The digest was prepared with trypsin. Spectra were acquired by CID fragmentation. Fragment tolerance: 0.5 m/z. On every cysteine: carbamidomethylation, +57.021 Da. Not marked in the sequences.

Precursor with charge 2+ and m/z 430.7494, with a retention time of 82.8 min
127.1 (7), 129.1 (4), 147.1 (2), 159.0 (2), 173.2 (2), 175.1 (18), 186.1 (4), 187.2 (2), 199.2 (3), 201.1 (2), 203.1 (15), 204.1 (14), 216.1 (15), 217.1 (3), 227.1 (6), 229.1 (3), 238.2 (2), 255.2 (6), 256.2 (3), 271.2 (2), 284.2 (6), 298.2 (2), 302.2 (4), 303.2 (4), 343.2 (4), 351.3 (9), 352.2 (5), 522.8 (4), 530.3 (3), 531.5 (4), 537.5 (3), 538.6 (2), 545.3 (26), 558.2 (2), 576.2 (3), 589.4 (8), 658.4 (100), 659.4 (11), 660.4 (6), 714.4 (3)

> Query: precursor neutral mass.
859.484 Da, found by subtracting 1.00728 from the m/z and multiplying the difference by 2.

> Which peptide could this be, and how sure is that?
AMIELGVK (almost certain, 98%)

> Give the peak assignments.
y6 = 658.4, y5 = 545.3, a2 = 175.1, b2 = 203.1, y6 isotope = 659.4, y3 = 303.2, y1-18 = 129.1, y2-17 = 229.1, b7 = 714.4, a5 = 530.3, b5 = 558.2, y1 = 147.1, b3-18 = 298.2